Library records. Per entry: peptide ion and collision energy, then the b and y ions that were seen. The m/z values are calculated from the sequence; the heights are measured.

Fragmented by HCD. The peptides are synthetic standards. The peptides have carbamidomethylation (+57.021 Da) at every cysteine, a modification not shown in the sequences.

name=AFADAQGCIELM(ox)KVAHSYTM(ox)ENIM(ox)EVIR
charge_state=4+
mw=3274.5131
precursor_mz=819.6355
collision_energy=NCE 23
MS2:
ion 175.119: 12 <y(1)>,
ion 219.113: 74 <b(2)>,
ion 288.203: 3 <y(2)>,
ion 290.150: 19 <b(3)>,
ion 388.720: 5 <y(6) 2+>,
ion 405.177: 14 <b(4)>,
ion 476.214: 8 <b(5)>,
ion 516.314: 6 <y(4)>,
ion 604.273: 8 <b(6)>,
ion 663.349: 18 <y(5)>,
ion 715.836: 3 <y(11) 2+>,
ion 738.364: 7 <y(18) 3+>,
ion 776.433: 8 <y(6)>,
ion 781.378: 3 <y(19) 3+>,
ion 811.389: 9 <b(15) 2+>,
ion 819.073: 10 <y(20) 3+>,
ion 827.882: 5 <y(13) 2+>,
ion 863.400: 4 <y(14) 2+>,
ion 872.416: 4 <y(21) 3+>,
ion 890.476: 3 <y(7)>,
ion 891.423: 38 <y(22) 3+>,
ion 912.935: 6 <y(15) 2+>,
ion 934.109: 26 <y(23) 3+>,
ion 957.788: 26 <y(24) 3+>,
ion 996.131: 44 <y(25) 3+>,
ion 996.780: 77 <b(26) 3+>,
ion 1004.966: 3 <b(18) 2+>,
ion 1019.519: 6 <y(8)>,
ion 1019.810: 100 <y(26) 3+>,
ion 1171.563: 6 <y(19) 2+>,
ion 1228.105: 4 <y(20) 2+>,
ion 1267.602: 3 <y(10)>,
ion 1308.120: 3 <y(21) 2+>
//

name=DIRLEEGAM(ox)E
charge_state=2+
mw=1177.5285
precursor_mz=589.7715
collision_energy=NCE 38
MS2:
ion 148.060: 31 <y(1)>,
ion 229.118: 7 <b(2)>,
ion 295.096: 44 <y(2)>,
ion 378.698: 3 <b(6) 2+>,
ion 385.219: 20 <b(3)>,
ion 407.209: 4 <b(7) 2+>,
ion 498.303: 6 <b(4)>,
ion 627.346: 24 <b(5)>,
ion 756.389: 26 <b(6)>,
ion 813.410: 86 <b(7)>,
ion 884.447: 100 <b(8)>,
ion 1031.483: 4 <b(9)>
//

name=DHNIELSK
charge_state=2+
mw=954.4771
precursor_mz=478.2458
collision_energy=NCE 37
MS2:
ion 147.113: 30 <y(1)>,
ion 234.145: 44 <y(2)>,
ion 253.093: 100 <b(2)>,
ion 305.135: 1 <b(5) 2+>,
ion 347.229: 19 <y(3)>,
ion 367.136: 49 <b(3)>,
ion 420.732: 11 <y(7) 2+>,
ion 476.271: 11 <y(4)>,
ion 480.220: 22 <b(4)>,
ion 589.356: 7 <y(5)>,
ion 609.263: 26 <b(5)>,
ion 703.398: 15 <y(6)>,
ion 722.347: 4 <b(6)>,
ion 809.379: 1 <b(7)>,
ion 840.457: 1 <y(7)>
//

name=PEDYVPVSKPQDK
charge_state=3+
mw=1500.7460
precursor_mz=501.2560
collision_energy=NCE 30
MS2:
ion 147.113: 12 <y(1)>,
ion 227.103: 24 <b(2)>,
ion 244.129: 1 <y(4) 2+>,
ion 262.140: 5 <y(2)>,
ion 308.177: 3 <y(5) 2+>,
ion 342.130: 26 <b(3)>,
ion 351.693: 3 <y(6) 2+>,
ion 390.198: 1 <y(3)>,
ion 401.227: 1 <y(7) 2+>,
ion 449.753: 100 <y(8) 2+>,
ion 487.251: 62 <y(4)>,
ion 499.287: 10 <y(9) 2+>,
ion 505.193: 53 <b(4)>,
ion 580.819: 4 <y(10) 2+>,
ion 604.261: 80 <b(5)>,
ion 615.346: 8 <y(5)>,
ion 638.333: 33 <y(11) 2+>,
ion 678.328: 3 <b(12) 2+>,
ion 701.314: 6 <b(6)>,
ion 702.378: 61 <y(6)>,
ion 702.854: 25 <y(12) 2+>,
ion 800.383: 4 <b(7)>,
ion 801.446: 13 <y(7)>,
ion 887.415: 2 <b(8)>,
ion 898.499: 57 <y(8)>
//